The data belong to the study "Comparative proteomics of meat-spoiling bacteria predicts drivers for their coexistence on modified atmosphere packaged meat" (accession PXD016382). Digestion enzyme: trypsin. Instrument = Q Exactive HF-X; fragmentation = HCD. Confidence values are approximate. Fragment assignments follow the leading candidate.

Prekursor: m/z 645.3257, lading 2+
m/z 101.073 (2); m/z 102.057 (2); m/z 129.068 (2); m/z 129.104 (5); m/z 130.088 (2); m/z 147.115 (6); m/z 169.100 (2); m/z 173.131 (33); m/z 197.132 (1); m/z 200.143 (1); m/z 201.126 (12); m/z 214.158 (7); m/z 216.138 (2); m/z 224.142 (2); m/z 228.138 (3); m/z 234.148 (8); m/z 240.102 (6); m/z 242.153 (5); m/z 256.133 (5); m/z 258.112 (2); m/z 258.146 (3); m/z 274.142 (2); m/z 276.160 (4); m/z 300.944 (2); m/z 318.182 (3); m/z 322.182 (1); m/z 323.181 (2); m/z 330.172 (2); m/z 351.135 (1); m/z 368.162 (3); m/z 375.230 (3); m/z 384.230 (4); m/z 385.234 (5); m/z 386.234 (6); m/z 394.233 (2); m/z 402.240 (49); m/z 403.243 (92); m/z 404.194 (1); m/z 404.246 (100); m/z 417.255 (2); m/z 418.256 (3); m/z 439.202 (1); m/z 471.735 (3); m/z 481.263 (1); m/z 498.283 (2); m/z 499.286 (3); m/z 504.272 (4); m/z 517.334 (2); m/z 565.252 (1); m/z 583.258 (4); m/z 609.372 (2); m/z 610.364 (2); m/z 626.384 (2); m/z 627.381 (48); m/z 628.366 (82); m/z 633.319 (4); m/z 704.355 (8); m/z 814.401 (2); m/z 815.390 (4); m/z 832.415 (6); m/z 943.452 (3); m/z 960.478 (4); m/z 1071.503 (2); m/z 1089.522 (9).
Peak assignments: y1 (147.115) | y2 (276.160) | y3 (375.230) | y4 (504.272) | y5 (633.319) | y6 (704.355) | y7 (832.415) | y8 (960.478) | y9 (1089.522) | b2 (201.126) | b3 (330.172) | y1-H2O (129.104) | y1-NH3 (130.088) | y2-H2O (258.146) | y7-H2O (814.401) | y7-NH3 (815.390) | y8-NH3 (943.452) | y8-H2O²⁺ (471.735) | y9-H2O (1071.503) | a2 (173.131) | immonium Q (101.073) | immonium E (102.057)
Potential peptides:
- SIEQQAEEVEK	99%
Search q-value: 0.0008
Source protein: Inosine-5'-monophosphate dehydrogenase (guaB, A0A1D2KFH5)
Position in protein: 77-87
Species: Brochothrix thermosphacta
Measured neutral mass: 1288.637 Da